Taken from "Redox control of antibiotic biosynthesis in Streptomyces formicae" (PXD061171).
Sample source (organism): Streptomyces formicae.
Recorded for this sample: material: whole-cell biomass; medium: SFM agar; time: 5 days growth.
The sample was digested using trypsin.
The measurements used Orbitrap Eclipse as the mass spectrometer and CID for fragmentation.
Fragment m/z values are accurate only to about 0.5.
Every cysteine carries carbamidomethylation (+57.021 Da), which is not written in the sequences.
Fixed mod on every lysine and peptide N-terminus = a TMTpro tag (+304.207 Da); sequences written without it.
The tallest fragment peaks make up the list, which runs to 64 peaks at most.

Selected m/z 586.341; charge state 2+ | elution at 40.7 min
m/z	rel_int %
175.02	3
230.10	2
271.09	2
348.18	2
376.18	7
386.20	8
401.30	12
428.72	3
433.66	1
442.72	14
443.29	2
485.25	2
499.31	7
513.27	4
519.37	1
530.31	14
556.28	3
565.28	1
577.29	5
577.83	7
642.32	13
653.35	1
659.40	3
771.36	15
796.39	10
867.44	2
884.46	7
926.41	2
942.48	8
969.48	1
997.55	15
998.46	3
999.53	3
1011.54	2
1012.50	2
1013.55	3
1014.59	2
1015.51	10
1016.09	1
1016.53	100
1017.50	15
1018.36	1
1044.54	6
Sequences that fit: {"AHEELIR": "very strong"}
Modifications: only the fixed ones | Calculated monoisotopic mass: 1170.6682 Da | Share of listed intensity explained: 43% | Stretches of unproven order: none
Identified fragments:
175.02 y1
348.18 a1
376.18 b1
386.20 b4(2+)
401.30 y3
442.72 b5(2+)
485.25 a2
499.31 b6(2+)
530.31 y4
577.29 p-H2O(2+)
642.32 b3
659.40 y5
771.36 b4
796.39 y6
867.44 b5-NH3
884.46 b5
997.55 b6
998.46 b6 M+1